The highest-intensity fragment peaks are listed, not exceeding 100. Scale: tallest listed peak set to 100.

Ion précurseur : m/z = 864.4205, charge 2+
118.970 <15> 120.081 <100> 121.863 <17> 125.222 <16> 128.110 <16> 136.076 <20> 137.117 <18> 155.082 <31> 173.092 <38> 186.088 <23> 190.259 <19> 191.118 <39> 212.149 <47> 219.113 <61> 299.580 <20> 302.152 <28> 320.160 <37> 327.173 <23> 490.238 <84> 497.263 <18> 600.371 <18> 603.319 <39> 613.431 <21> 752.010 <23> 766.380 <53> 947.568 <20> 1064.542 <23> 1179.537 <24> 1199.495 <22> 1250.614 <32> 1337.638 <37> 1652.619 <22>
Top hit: FATASADGQIYIYDGK(+8.01)
Chance of being right: 99%
Modified residues: a heavy SILAC label on K16
Mass error: -1.7 ppm
Share of listed intensity explained: 73%
Bonds covered: 10 of 15
Protein: WD repeat-containing protein 1 (WDR1, O75083)
Taxon: Homo sapiens
Precursor neutral mass: 1726.826 Da
Fragment matches:
immonium F 120.08
immonium Y 136.08
y1-H2O 137.12
internal AT-H2O 155.08
internal AT 173.09
internal GQ 186.09
a2 191.12
y2 212.15
b2 219.11
b3-H2O 302.15
b3 320.16
y3 327.17
y4 490.24
y5 603.32
y6 766.38
y9 1064.54
y11 1250.61
y12 1337.64

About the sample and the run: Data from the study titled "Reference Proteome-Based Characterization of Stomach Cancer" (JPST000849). Organism of origin: Homo sapiens. Sample details: strain: SNU-1; material: cells; health: stomach cancer; fraction: fraction 7. Enzyme: trypsin. The mass spectrometer used was Q Exactive, with HCD as the fragmentation method.